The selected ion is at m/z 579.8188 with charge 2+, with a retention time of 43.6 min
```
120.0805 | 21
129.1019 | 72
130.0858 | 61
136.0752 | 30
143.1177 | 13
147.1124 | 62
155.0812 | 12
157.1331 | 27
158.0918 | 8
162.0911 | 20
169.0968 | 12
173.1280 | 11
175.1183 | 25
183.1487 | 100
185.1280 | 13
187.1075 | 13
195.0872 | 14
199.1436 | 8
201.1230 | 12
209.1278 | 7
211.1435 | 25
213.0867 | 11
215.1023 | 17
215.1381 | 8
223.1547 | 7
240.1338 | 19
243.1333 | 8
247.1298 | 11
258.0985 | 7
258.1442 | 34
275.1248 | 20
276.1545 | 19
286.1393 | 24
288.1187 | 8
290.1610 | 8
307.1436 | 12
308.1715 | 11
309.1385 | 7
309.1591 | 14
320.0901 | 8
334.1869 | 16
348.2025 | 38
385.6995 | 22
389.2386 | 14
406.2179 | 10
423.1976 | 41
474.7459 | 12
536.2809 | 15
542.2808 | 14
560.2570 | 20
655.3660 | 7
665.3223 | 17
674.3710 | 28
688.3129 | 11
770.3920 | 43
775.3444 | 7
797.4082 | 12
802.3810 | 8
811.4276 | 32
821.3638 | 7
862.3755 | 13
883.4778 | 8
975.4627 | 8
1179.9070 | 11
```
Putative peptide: (+26)-ALHHGIDLEK
Probability correct: 0.90
Modified residues: an acetaldehyde adduct on the N-terminus
Share of listed intensity explained: 60%
Cleavages seen: 8 of 9
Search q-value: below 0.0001
Species: Homo sapiens
Measured neutral mass: 1157.623 Da
Labelled peaks:
y_1-H2O: 129.1019
y_1-NH3: 130.0858
y_1: 147.1124
a_2: 183.1487
int. HG: 195.0872
b_2: 211.1435
int. LE-CO: 215.1381
int. LE: 243.1333
int. HH-CO: 247.1298
y_2-H2O: 258.1442
int. HH: 275.1248
y_2: 276.1545
int. GID: 286.1393
int. HGI: 308.1715
b_3: 348.2025
b_7^2: 385.6995
y_3: 389.2386
y_7^2: 406.2179
int. HGID: 423.1976
y_8^2: 474.7459
b_5: 542.2808
b_6: 655.3660
y_6: 674.3710
b_7: 770.3920
y_7: 811.4276
b_8: 883.4778

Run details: The origin of the sample is Homo sapiens. Conditions of this sample: strain: OCI-AML5; material: cells. Peptides were generated by digestion with trypsin. Spectra from Q Exactive HF, fragmentation method HCD.